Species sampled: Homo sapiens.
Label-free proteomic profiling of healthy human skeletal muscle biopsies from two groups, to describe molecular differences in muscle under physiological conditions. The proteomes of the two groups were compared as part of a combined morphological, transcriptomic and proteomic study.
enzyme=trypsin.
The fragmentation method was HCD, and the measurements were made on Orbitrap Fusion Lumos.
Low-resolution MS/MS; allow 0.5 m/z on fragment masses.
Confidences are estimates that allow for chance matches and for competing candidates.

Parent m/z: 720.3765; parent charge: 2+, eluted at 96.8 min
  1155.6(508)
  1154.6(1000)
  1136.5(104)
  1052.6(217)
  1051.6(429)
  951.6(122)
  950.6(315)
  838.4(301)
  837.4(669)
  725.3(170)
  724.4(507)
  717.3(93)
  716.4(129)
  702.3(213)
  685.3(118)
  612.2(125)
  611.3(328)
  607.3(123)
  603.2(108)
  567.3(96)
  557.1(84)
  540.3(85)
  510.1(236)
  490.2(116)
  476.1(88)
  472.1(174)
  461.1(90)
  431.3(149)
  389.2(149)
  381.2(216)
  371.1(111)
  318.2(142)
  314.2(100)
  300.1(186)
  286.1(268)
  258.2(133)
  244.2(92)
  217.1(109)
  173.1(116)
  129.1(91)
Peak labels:
y3: 381.2
y4: 510.1
y5: 611.3
y6: 724.4
y7: 837.4
y8: 950.6
y9: 1051.6
y10: 1154.6
b2: 173.1
b3: 286.1
b4: 389.2
b5: 490.2
b6: 603.2
b7: 716.4
y1-18: 129.1
y2-17: 217.1
y10-18: 1136.5
b4-18: 371.1
b5-18: 472.1
a3: 258.2
y5 13C: 612.2
y6 13C: 725.3
y7 13C: 838.4
y8 13C: 951.6
y9 13C: 1052.6
y10 13C: 1155.6
Likeliest peptide: DGICTLLITEFSK (confidence 0.99)
Molecular formula: C64H106N14O21S | Calculated monoisotopic mass: 1438.7378 Da | Mass error: +0.5 ppm | Matched intensity: 80% | Protein match: Myomesin-1 (MYOM1, P52179) | Residues: 1408-1420 | Protein's organism: Homo sapiens | Residues the ladder does not order: D1-G2, F11-K13